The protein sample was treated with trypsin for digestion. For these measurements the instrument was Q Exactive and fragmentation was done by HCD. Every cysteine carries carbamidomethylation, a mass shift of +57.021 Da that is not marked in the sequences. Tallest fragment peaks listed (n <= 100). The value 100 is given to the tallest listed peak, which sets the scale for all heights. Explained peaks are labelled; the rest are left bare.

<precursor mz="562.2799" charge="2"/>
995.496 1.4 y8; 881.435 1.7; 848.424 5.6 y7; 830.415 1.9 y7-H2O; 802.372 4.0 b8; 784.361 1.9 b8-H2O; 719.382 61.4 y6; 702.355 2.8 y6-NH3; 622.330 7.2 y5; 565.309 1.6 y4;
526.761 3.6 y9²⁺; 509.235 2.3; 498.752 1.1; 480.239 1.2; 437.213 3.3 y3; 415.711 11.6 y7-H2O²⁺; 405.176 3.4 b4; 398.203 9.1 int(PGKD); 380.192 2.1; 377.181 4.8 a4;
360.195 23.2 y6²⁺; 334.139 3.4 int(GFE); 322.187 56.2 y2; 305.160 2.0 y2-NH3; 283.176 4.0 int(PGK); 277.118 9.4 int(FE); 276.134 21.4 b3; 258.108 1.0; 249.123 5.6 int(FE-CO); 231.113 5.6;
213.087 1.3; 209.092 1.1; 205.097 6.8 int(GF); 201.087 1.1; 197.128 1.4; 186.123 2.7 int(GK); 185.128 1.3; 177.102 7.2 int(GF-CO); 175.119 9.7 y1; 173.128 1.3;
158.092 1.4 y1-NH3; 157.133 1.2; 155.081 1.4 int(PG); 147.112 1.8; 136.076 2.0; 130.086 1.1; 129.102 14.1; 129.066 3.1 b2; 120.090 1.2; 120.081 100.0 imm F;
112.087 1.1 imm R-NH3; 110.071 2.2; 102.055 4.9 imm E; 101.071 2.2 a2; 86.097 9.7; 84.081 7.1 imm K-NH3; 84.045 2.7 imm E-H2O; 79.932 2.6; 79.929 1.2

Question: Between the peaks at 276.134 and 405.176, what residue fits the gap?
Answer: For a gap of 129.042, the match is glutamate (E), with residue mass 129.043.

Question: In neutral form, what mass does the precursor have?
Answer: It is 1122.545 Da, since (m/z − 1.00728) × 2 gives that value.

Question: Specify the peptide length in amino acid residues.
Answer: 10 residues in total.

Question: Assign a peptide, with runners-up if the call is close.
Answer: AGFEPGKDFR
Match confidence: near certain